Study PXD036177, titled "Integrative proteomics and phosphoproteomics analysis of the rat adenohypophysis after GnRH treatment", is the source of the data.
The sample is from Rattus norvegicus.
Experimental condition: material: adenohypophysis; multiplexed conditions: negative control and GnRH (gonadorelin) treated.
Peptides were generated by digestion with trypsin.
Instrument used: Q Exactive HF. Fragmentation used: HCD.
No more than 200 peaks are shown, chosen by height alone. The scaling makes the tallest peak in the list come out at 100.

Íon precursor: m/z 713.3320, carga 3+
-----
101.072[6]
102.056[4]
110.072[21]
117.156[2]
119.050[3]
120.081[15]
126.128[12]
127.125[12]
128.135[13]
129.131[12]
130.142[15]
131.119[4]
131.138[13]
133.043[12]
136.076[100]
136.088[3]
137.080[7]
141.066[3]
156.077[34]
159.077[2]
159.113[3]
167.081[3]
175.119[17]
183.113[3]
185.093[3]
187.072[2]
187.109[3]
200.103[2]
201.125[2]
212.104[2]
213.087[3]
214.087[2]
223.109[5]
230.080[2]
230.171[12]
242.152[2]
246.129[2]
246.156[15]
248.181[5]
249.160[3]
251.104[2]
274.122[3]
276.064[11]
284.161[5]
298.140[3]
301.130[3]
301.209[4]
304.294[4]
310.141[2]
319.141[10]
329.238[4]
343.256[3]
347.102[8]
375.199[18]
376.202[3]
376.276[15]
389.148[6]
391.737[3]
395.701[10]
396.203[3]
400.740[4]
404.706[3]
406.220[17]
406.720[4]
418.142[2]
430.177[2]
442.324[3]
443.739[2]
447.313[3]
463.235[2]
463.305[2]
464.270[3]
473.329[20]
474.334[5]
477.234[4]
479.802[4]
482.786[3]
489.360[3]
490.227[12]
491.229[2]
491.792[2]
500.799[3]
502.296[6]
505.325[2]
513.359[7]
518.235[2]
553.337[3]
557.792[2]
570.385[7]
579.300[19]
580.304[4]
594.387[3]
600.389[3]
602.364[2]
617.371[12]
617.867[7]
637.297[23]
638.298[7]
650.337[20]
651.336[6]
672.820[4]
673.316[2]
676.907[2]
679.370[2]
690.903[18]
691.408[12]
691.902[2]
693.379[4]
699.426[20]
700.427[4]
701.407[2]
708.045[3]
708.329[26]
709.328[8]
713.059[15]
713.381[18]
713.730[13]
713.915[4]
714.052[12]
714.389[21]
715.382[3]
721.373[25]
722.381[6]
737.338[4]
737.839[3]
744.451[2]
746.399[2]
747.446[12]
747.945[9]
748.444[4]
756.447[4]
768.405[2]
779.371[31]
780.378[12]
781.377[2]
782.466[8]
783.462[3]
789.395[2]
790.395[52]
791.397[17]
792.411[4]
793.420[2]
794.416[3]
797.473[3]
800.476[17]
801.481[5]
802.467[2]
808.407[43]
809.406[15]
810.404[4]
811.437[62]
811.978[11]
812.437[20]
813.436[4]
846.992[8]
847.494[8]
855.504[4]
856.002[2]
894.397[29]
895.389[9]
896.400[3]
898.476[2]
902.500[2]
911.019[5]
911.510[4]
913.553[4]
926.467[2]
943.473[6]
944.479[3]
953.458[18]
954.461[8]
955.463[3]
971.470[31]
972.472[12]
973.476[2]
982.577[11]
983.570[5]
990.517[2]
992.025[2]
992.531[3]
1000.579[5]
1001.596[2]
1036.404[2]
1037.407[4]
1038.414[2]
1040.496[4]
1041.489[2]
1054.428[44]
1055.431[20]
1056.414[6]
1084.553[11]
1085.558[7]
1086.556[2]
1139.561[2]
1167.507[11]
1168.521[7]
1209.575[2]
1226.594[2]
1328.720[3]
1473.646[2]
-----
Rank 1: (tmt)-AYDAASYLC(cam)DAAFDEAR
Posterior probability: 99%
PTMs: a TMT 6/10/11-plex tag on the N-terminus and carbamidomethylation on C9
Formula: C90[13C]4H137N22[15N]O32S
Monoisotopic mass: 2136.9625 Da
Precursor mass error: +5.4 ppm
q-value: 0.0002
Measured neutral mass: 2136.974 Da
Ion assignments:
136.08  Y immonium
790.40  b6-H2O
1054.43  y9
808.41  b6
779.37  y7
971.47  b7
894.40  y8
708.33  y6
721.37  b5
637.30  y5
1055.43  y9 isotope
650.34  b4
579.30  b3
953.46  b7-H2O
375.20  y3
175.12  y1
791.40  b6-H2O isotope
246.16  y2
120.08  F immonium
130.14  reporter ion
809.41  b6 isotope
128.14  reporter ion
131.14  reporter ion
780.38  y7 isotope
490.23  y4
126.13  reporter ion
129.13  reporter ion
127.13  reporter ion
230.17  whole tag
133.04  C(cam) immonium
972.47  b7 isotope
1167.51  y10
276.06  internal-C(cam)D
1084.55  b8
347.10  internal-C(cam)DA
709.33  y6 isotope
954.46  b7-H2O isotope
137.08  Y immonium isotope
638.30  y5 isotope
1085.56  b8 isotope
722.38  b5 isotope
651.34  b4 isotope
389.15  internal-LC(cam)D
943.47  a7
223.11  internal-SY-CO
693.38  a5
580.30  b3 isotope
102.06  E immonium
301.21  b1
810.40  b6 2nd isotope
1037.41  y9-NH3
141.07  internal-AS-H2O
464.27  b2
944.48  a7 isotope
955.46  b7-H2O 2nd isotope
274.12  internal-LC(cam)
376.20  y3 isotope
251.10  internal-SY
418.14  internal-C(cam)DAA
187.07  internal-DA
491.23  y4 isotope
1038.41  y9-NH3 isotope
1086.56  b8 2nd isotope
973.48  b7 2nd isotope
781.38  y7 2nd isotope
159.08  internal-AS
246.13  internal-LC(cam)-CO